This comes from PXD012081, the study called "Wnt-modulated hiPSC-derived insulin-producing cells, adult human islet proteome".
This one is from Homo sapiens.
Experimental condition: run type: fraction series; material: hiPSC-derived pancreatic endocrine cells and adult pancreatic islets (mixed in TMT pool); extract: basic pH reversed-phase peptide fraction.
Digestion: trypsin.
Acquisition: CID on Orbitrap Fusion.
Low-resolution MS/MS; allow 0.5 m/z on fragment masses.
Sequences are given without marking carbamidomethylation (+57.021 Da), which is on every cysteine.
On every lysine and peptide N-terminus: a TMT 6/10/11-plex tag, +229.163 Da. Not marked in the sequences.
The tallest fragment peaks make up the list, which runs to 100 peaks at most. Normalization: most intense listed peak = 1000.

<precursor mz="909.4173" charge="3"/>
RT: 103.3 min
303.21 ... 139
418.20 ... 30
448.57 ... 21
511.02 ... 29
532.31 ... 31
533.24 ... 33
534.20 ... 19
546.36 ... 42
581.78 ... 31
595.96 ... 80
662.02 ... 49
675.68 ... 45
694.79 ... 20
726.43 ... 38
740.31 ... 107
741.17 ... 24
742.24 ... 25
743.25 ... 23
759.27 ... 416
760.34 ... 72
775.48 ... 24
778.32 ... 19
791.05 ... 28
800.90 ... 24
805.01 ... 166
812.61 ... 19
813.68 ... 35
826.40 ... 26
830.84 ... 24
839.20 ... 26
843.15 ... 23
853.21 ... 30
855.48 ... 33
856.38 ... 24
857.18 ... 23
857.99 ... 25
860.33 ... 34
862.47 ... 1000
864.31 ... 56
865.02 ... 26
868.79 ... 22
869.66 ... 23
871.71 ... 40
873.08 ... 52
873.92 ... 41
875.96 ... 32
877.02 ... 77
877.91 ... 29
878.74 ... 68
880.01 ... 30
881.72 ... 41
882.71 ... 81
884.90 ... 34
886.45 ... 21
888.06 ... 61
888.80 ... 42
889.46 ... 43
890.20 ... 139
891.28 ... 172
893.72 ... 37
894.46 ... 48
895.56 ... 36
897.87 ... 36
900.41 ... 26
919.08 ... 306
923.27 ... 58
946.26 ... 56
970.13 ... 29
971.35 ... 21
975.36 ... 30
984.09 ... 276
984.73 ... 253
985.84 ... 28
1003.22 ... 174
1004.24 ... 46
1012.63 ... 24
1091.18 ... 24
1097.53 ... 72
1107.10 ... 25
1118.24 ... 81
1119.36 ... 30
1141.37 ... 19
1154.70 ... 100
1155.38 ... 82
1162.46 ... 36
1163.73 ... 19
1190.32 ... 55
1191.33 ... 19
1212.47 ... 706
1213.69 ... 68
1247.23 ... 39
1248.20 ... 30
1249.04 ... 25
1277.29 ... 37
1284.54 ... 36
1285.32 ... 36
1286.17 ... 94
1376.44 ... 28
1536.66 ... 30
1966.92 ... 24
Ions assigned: 303.21 = y(2) | 418.20 = y(3) | 533.24 = y(4) | 662.02 = y(5) | 759.27 = y(6) | 890.20 = y(7) | 1003.22 = y(8) | 1118.24 = y(9) | 1247.23 = y(10) | 1376.44 = y(11) | 923.27 = b(6) | 595.96 = b(9)++ | 675.68 = b(10)++ | 740.31 = b(11)++ | 805.01 = b(12)++ | 862.47 = b(13)++ | 919.08 = b(14)++ | 984.73 = b(15)++ | 1097.53 = b(17)++ | 1154.70 = b(18)++ | 1212.47 = b(19)++ | 1004.24 = y(8) 13C | 1119.36 = y(9) 13C | 1248.20 = y(10) 13C
Plausible peptides:
1) GRPYGYPAVCEEDLMPEDDQR (99%)
Modifications: only the fixed ones
Theoretical neutral mass: 2725.2315 Da
Precursor error: -0.5 ppm
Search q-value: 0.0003